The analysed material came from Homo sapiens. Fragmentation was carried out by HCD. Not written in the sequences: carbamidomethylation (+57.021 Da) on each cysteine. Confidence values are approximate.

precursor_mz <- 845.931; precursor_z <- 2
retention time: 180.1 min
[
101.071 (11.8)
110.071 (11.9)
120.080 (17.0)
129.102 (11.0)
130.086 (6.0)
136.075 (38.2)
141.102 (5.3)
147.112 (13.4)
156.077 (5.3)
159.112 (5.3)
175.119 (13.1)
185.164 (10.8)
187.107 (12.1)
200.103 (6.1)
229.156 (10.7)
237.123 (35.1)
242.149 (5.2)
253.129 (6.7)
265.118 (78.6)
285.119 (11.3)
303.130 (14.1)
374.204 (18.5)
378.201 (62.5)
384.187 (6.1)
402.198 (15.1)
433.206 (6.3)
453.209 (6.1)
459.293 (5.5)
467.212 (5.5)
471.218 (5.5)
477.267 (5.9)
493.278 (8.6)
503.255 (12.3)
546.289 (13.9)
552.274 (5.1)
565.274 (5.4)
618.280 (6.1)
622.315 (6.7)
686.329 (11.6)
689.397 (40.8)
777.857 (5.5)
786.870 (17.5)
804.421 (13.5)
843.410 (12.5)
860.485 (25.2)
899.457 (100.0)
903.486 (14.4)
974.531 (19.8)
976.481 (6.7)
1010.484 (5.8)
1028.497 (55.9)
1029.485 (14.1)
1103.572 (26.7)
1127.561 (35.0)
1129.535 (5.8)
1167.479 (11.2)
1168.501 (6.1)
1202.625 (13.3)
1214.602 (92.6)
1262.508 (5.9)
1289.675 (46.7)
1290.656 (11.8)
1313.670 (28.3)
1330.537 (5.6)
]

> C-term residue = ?
That is arginine (R).

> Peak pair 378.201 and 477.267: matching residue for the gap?
Gap of 99.066 observed, consistent with residue mass 99.068 for valine (V).

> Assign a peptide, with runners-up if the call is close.
1. TYLVSVEPALDEQAR [high]

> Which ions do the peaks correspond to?
899.457 → y(8)
1214.602 → y(11)
265.118 → b(2)
378.201 → b(3)
1028.497 → y(9)
136.075 → immonium Y
237.123 → a(2)
1127.561 → y(10)
1313.670 → y(12)
546.289 → b(5)-H2O
175.119 → y(1)
503.255 → y(4)
187.107 → internal VS
101.071 → immonium Q
200.103 → internal QA
618.280 → y(5)
477.267 → b(4)
1010.484 → y(9)-H2O
159.112 → internal VS-CO

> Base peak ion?
What appears at m/z 899.457 is y(8), namely the last 8 residues (PALDEQAR), charge 1+.

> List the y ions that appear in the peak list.
y1, y4, y5, y8, y9, y10, y11 and y12.

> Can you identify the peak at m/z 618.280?
The m/z 618.280 peak is y(5), meaning the last 5 residues (DEQAR), charge 1+.